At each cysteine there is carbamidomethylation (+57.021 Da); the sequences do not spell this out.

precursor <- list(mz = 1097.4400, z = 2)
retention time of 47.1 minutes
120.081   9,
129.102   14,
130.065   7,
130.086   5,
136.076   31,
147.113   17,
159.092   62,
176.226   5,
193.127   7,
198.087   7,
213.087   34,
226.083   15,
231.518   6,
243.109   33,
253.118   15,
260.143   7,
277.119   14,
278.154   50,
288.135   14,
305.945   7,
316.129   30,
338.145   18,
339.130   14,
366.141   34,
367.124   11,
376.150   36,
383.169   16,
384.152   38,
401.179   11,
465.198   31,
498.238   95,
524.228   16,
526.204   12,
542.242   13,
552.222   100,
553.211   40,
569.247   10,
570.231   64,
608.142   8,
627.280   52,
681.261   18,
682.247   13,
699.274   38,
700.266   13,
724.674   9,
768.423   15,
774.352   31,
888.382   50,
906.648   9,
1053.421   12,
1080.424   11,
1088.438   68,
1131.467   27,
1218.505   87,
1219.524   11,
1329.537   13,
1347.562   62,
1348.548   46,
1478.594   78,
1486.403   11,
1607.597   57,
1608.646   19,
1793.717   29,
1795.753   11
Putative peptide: QNGTWEMESNENFEGYMK 0.90
Modifications: none
Elemental formula: C93H132N24O34S2
Calculated monoisotopic mass: 2192.8779 Da
Precursor mass error: -5.7 ppm
Share of listed intensity explained: 61%
Protein: Retinol-binding protein 2 (RBP2, P50120)
Residues: 5-22
Species: Homo sapiens
Observed mass: 2192.865 Da
Order taken from the database: Q1-N2, G3-T4, W5-E6, N10-E11, G15-Y16
Assigned peaks: [(147.113, "y1"), (278.154, "y2"), (498.238, "y4"), (627.280, "y5"), (774.352, "y6"), (888.382, "y7"), (1131.467, "y9"), (1218.505, "y10"), (1347.562, "y11"), (1478.594, "y12"), (1793.717, "y14"), (243.109, "b2"), (401.179, "b4"), (129.102, "y1-H2O"), (130.086, "y1-NH3"), (260.143, "y2-H2O"), (1329.537, "y11-H2O"), (226.083, "b2-NH3"), (383.169, "b4-H2O"), (384.152, "b4-NH3"), (569.247, "b5-H2O"), (570.231, "b5-NH3"), (699.274, "b6-NH3"), (1088.438, "p-H2O²⁺"), (277.119, "FE internal"), (288.135, "TW internal"), (316.129, "WE internal"), (120.081, "immonium F"), (136.076, "immonium Y"), (159.092, "immonium W")]

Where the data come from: Sample from Homo sapiens. The experiment used HCD for fragmentation.